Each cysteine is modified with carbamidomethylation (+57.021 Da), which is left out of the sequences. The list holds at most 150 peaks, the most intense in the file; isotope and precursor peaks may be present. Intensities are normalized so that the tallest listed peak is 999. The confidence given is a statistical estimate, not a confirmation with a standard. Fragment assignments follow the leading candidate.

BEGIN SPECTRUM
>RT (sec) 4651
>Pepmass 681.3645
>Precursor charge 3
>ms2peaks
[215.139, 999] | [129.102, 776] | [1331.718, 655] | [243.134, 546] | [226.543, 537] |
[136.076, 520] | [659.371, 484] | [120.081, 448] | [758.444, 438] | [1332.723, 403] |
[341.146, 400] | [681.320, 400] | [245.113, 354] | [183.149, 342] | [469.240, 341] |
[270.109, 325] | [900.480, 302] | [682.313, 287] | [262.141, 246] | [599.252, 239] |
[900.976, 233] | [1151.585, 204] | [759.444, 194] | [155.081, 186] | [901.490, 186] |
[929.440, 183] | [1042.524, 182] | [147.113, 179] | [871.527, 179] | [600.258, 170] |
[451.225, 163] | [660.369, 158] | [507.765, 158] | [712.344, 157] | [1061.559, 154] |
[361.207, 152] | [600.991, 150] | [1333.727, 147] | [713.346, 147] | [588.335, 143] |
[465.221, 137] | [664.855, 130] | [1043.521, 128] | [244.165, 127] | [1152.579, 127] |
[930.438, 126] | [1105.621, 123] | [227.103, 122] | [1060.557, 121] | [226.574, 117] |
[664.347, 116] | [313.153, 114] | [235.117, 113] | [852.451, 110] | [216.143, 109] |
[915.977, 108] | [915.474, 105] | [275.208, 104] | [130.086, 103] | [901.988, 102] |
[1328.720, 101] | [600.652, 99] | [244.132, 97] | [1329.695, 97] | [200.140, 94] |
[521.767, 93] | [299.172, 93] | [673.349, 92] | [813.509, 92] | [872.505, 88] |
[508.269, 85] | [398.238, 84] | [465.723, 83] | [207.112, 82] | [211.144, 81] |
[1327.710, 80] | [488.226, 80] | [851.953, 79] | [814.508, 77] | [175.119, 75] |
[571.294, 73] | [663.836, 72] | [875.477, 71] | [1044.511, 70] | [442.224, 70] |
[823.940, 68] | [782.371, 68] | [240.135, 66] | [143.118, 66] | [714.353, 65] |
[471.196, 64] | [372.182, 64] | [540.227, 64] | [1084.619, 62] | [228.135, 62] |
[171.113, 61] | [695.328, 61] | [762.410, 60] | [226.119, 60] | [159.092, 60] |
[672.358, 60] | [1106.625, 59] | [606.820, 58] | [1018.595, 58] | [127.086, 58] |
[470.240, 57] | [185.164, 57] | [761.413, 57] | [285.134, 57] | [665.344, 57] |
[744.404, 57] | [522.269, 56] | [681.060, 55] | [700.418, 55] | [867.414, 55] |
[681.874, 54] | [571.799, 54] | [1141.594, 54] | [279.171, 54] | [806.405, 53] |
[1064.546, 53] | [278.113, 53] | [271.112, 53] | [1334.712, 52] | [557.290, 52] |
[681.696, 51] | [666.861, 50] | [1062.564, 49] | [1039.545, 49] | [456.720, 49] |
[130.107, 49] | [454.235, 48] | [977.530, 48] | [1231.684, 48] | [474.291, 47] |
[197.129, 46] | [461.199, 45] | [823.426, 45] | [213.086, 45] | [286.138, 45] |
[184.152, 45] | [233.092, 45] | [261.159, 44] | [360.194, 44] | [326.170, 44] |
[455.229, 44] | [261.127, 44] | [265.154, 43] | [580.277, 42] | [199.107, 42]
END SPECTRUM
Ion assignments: 215.139 a2 | 129.102 y1-H2O | 1331.718 y12 | 243.134 b2 | 659.371 y6 | 120.081 Imm-F | 758.444 y7 | 1332.723 y12 M+1 | 341.146 internal-PGDA | 245.113 y2-NH3 | 469.240 b9^2 | 270.109 internal-PGD | 900.480 y17^2 | 262.141 y2 | 900.976 y17^2 M+1 | 759.444 y7 M+1 | 147.113 y1 | 871.527 y8 | 660.369 y6 M+1 | 361.207 y3 | 600.991 y17^3 M+1 | 1333.727 y12 M+2 | 588.335 y5 | 1105.621 y10 | 852.451 y16^2 M+1 | 216.143 a2 M+1 | 130.086 y1-NH3 | 600.652 y17^3 | 244.132 y2-H2O | 299.172 internal-ANL | 398.238 internal-LVAN | 851.953 y16^2 | 1106.625 y10 M+1 | 1018.595 y9 | 271.112 internal-PGD M+1 | 130.107 y1-H2O M+1 | 474.291 y4
Candidate: IEPGDAKPESFLVANLVDK, confident
PTMs: none
Molecular formula: C92H148N22O30
Calculated monoisotopic mass: 2041.0732 Da
Mass error: -0.7 ppm
Backbone bonds with an ion: 13 of 18
Protein match: Beta-glucosidase (Ferpe_0040, H9U9K9)
Location: 226-244
Taxon: Fervidobacterium pennivorans
Precursor neutral mass: 2041.072 Da
Order not fixed by the main ion series: I1-E2, G4-K7, P8-E9
Probable co-eluting peptide: HFDAQIPGIGELEELDKK (3+, m/z 680.35): 275.208 y2 | 285.134 b2 | 471.196 b4 | 712.344 b6 | 1060.557 y9 | 1327.710 y12

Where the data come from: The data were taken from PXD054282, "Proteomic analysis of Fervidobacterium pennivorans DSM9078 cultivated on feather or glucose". This sample is of Fervidobacterium pennivorans DSM 9078 origin. Sample details: strain: DSM 9078; genome: CP003260. Digestion protease: trypsin. Instrument | Orbitrap Exploris 480.